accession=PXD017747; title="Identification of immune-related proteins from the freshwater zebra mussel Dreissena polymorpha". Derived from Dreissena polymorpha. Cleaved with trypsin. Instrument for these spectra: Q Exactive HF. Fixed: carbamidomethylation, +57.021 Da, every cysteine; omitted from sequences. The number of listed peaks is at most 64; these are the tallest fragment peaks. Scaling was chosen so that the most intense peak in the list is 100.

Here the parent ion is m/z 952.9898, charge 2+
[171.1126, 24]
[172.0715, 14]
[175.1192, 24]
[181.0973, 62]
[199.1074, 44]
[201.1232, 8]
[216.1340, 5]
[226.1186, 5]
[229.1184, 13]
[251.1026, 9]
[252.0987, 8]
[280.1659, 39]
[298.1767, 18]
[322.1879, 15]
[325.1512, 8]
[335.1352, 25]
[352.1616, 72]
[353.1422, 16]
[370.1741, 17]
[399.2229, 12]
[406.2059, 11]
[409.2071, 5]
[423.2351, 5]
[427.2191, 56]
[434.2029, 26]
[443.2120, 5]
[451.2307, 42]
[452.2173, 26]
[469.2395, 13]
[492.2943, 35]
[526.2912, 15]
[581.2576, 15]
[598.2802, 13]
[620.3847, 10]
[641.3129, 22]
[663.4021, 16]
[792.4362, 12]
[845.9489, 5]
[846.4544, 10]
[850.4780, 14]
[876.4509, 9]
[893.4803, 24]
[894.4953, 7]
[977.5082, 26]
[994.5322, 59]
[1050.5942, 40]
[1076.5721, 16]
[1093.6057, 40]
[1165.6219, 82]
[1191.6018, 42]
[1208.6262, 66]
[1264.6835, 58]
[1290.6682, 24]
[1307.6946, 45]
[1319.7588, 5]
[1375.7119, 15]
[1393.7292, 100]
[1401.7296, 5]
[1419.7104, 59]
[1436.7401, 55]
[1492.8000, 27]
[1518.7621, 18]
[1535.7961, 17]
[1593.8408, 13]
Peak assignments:
mz,ion
175.1192,y(1)
322.1879,y(2)
492.2943,y(4)
663.4021,y(5)
792.4362,y(6)
893.4803,y(7)
994.5322,y(8)
1093.6057,y(9)
1208.6262,y(10)
1307.6946,y(11)
1436.7401,y(12)
1535.7961,y(13)
172.0715,b(2)
370.1741,b(4)
469.2395,b(5)
598.2802,b(6)
876.4509,y(7)-NH3
977.5082,y(8)-NH3
1076.5721,y(9)-NH3
1191.6018,y(10)-NH3
1290.6682,y(11)-NH3
1419.7104,y(12)-NH3
1518.7621,y(13)-NH3
252.0987,b(3)-NH3
352.1616,b(4)-H2O
353.1422,b(4)-NH3
451.2307,b(5)-H2O
452.2173,b(5)-NH3
581.2576,b(6)-NH3
171.1126,internal GL
181.0973,internal PT-H2O
199.1074,internal PT
201.1232,internal TV
229.1184,internal VE
280.1659,internal PTV-H2O
298.1767,internal PTV
427.2191,internal PTVE
443.2120,internal VEVD
526.2912,internal PTVEV
641.3129,internal PTVEVD
Best match: GNPTVEVDVTTEK(+43.01)GLFR 85%
PTMs: carbamylation on K13 | Molecular formula: C82H133N23O29 | Theoretical neutral mass: 1903.9640 Da | Bonds covered: 13 of 16 | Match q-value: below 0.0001 | Protein: Enolase (DPMN_159151, A0A9D4IQG2) | Organism: Dreissena polymorpha | Neutral mass: 1903.965 Da